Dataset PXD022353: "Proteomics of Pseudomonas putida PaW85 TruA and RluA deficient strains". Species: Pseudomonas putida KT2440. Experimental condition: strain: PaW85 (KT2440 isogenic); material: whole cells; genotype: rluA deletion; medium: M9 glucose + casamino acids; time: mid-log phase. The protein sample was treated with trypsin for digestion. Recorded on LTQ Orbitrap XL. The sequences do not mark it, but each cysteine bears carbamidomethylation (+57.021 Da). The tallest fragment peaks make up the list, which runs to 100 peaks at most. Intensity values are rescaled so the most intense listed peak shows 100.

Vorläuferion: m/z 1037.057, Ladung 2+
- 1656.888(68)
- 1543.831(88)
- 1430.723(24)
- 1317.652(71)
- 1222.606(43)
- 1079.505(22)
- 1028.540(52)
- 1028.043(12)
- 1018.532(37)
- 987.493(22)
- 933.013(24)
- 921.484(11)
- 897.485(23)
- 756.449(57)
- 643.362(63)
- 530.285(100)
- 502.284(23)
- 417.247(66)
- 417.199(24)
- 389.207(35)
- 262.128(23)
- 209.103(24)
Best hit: HAAHILIEVNDKVTDAQAK - strong
Calculated monoisotopic mass: 2072.1015 Da | Share of listed intensity explained: 85% | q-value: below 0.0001 | Protein match: Periplasmic chaperone PpiD (PP_2304, Q88KI6) | Taxon: Pseudomonas putida | Order not shown by the fragments: H1-A2, E8-D15, A16-K19
Identified fragments:
- b2, 209.103
- b3-H2O, 262.128
- a4, 389.207
- b4, 417.199
- y4, 417.247
- a5, 502.284
- b5, 530.285
- b6, 643.362
- b7, 756.449
- y16++, 897.485
- y17++, 933.013
- prec-H2O++, 1028.043
- prec-NH3++, 1028.540
- y12, 1317.652
- y13, 1430.723
- y14, 1543.831
- b15, 1656.888